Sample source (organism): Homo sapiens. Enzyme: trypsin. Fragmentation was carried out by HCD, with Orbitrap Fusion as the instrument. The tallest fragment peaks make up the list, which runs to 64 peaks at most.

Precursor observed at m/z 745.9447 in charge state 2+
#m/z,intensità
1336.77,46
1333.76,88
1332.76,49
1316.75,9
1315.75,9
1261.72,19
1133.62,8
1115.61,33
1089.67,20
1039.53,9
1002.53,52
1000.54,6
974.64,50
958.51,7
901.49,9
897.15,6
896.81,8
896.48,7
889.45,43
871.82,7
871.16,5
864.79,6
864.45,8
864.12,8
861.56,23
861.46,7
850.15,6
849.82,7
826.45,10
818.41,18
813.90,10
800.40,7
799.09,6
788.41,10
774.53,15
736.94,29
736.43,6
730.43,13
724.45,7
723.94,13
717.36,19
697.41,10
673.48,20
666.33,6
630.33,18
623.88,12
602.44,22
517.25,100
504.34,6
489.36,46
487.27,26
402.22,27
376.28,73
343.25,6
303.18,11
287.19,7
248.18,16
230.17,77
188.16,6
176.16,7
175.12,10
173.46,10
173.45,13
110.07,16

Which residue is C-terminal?
K, lysine.

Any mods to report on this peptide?
Yes - a TMT 6/10/11-plex tag on the N-terminus and a TMT 6/10/11-plex tag on K10.

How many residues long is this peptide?
Peptide length = 10 residues.

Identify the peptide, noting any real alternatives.
[+229.1629]-GDDLSTAILK[+229.1629]
Match confidence: 99%

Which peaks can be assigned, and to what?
{"376.28": "y(1)", "489.36": "y(2)", "602.44": "y(3)", "673.48": "y(4)", "774.53": "y(5)", "861.56": "y(6)", "974.64": "y(7)", "1089.67": "y(8)", "287.19": "b(1)", "402.22": "b(2)", "517.25": "b(3)", "630.33": "b(4)", "717.36": "b(5)", "818.41": "b(6)", "889.45": "b(7)", "1002.53": "b(8)", "1115.61": "b(9)", "800.40": "b(6)-18", "736.94": "precursor-18(2+)", "230.17": "cleaved tag"}

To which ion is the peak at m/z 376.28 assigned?
The identity of the m/z 376.28 peak is y(1): the last residue (K), charge 1+.

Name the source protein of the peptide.
Transitional endoplasmic reticulum ATPase (VCP, P55072), residues 9 to 18.

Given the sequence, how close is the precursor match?
m/z (calc) = 745.9452; error = -0.6 ppm.